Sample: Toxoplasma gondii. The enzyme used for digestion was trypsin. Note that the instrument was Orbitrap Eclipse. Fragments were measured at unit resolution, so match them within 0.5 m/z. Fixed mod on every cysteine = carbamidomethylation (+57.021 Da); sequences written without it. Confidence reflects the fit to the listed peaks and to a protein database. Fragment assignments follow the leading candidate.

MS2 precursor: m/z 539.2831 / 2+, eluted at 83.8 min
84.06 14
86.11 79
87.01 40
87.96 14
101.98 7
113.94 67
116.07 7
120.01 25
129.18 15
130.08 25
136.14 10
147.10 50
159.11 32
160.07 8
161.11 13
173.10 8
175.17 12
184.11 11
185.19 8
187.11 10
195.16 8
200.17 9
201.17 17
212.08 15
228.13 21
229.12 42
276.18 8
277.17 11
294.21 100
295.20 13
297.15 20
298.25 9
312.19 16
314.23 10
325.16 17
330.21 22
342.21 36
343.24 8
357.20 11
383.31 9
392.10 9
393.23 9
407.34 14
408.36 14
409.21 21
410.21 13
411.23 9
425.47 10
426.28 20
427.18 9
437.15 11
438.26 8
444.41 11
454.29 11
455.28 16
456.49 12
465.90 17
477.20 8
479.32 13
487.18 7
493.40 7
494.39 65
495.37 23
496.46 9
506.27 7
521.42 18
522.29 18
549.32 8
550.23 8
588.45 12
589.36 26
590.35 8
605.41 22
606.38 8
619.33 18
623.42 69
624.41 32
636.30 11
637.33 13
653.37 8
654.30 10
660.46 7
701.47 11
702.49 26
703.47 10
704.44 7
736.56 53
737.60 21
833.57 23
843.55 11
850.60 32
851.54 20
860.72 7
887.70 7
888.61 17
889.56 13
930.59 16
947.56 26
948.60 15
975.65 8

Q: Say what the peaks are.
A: [(147.10, "y(1)+"), (294.21, "y(2)+"), (407.34, "y(3)+"), (494.39, "y(4)+"), (623.42, "y(5)+"), (736.56, "y(6)+"), (850.60, "y(7)+"), (113.94, "b(1)+"), (228.13, "b(2)+"), (342.21, "b(3)+"), (455.28, "b(4)+"), (129.18, "y(1)-H2O+"), (276.18, "y(2)-H2O+"), (605.41, "y(5)-H2O+"), (947.56, "y(8)-NH3+"), (325.16, "b(3)-NH3+"), (653.37, "b(6)-H2O+"), (654.30, "b(6)-NH3+"), (200.17, "a(2)+"), (314.23, "a(3)+"), (120.01, "F immonium"), (495.37, "y(4)+ isotope"), (624.41, "y(5)+ isotope"), (737.60, "y(6)+ isotope"), (851.54, "y(7)+ isotope"), (948.60, "y(8)-NH3+ isotope")]

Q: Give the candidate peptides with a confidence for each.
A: {"(+42.01)-ANNLESIFK": 0.99}

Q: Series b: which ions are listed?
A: b1, b2, b3 and b4.

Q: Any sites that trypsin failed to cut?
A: No.